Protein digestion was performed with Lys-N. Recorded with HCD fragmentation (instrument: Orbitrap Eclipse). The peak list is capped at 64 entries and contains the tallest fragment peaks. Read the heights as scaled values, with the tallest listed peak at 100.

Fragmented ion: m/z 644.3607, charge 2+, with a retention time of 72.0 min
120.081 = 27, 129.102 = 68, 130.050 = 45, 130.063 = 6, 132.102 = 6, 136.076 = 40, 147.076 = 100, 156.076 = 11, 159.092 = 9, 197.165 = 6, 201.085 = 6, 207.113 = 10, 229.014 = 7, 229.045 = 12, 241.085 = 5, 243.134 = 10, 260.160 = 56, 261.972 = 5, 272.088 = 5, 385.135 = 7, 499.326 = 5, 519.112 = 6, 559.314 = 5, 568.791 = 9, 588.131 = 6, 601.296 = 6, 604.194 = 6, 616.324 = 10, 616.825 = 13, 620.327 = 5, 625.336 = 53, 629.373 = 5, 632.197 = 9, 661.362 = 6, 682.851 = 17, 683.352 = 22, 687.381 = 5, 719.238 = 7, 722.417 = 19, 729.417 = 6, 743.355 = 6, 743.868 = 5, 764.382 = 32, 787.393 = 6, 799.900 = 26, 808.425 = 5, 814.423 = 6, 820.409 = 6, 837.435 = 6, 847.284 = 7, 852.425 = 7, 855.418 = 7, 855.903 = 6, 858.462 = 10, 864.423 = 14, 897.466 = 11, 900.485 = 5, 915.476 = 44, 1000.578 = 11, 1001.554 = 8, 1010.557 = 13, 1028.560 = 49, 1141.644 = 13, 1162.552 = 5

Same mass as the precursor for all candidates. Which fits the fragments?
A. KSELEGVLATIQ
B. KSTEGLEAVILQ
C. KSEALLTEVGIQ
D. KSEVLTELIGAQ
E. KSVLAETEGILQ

Choice E (KSVLAETEGILQ).

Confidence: high, 99%
Labelled peaks: [(147.076, "y(1)"), (260.160, "y(2)"), (559.314, "y(5)"), (499.326, "b(5)"), (729.417, "b(7)"), (858.462, "b(8)"), (915.476, "b(9)"), (1028.560, "b(10)"), (1141.644, "b(11)"), (130.050, "y(1)-NH3"), (243.134, "y(2)-NH3"), (897.466, "b(9)-H2O"), (1010.557, "b(10)-H2O")]